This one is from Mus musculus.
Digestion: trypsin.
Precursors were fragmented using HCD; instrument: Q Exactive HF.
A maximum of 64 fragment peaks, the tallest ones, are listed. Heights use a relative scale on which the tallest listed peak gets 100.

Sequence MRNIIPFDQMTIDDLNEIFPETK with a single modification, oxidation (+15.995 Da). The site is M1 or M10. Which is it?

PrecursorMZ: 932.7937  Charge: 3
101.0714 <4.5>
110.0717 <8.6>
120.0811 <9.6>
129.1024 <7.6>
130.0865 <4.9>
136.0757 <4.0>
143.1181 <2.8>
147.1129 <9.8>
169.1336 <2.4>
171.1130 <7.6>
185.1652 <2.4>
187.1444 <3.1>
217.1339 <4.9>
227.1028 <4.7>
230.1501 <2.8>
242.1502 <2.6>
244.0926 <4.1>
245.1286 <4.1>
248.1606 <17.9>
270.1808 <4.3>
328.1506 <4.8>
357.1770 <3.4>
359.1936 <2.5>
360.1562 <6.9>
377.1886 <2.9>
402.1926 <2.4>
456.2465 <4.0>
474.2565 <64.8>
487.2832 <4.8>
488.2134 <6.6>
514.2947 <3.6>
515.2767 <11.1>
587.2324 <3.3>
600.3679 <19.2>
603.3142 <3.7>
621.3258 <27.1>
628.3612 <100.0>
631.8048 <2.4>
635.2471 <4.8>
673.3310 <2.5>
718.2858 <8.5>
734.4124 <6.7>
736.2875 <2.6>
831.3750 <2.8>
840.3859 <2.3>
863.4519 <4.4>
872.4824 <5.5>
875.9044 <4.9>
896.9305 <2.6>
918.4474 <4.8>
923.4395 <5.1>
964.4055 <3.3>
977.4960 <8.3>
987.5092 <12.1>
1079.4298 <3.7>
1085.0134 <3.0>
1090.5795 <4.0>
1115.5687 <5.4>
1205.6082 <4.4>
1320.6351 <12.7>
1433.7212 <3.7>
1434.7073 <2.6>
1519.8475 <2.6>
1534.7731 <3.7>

The ions b4 at 515.2767, b5 at 628.3612 and b8 at 987.5092 fit M10 and not M1. The modification lies on M10, hence MRNIIPFDQM(+15.99)TIDDLNEIFPETK.

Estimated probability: 0.99
Peak identities:
imm(Q)	101.07
imm(F)	120.08
y1-H2O	129.10
y1-NH3	130.09
y1	147.11
internal-PF-CO	217.13
internal-PE	227.10
y2-H2O	230.15
internal-DQ	244.09
internal-PF	245.13
y2	248.16
internal-PET	328.15
internal-LNE	357.18
y3-H2O	359.19
internal-PFD	360.16
b3	402.19
y4-H2O	456.25
y4	474.26
a4	487.28
internal-PFDQ	488.21
b4	515.28
a5	600.37
y5	621.33
b5	628.36
b10^2	631.80
internal-PFDQM(+15.99)	635.25
b11-H2O^2	673.33
y6	734.41
y7	863.45
b7	872.48
y8	977.50
b8	987.51
y18^2	1085.01
y9	1090.58
b9	1115.57
y10	1205.61
y11	1320.64
y12	1433.72
y13	1534.77